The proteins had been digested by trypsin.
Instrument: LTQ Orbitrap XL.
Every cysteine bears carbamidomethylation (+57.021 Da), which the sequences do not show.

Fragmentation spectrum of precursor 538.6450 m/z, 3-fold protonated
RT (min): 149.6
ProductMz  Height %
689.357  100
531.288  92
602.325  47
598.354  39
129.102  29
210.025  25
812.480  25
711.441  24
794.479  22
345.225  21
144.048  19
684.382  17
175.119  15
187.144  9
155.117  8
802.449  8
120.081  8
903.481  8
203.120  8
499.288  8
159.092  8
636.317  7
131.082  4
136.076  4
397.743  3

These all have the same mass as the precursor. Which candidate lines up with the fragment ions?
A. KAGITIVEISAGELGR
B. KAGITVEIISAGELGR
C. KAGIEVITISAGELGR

KAGIEVITISAGELGR, listed as C.

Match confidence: 99%
Peak annotations: {"120.081": "b(3)-H2O++", "175.119": "y(1)", "345.225": "y(3)", "397.743": "b(8)-H2O++", "499.288": "b(5)", "531.288": "y(5)", "598.354": "b(6)", "602.325": "y(6)", "689.357": "y(7)", "711.441": "b(7)", "794.479": "b(8)-H2O", "802.449": "y(8)", "812.480": "b(8)", "903.481": "y(9)"}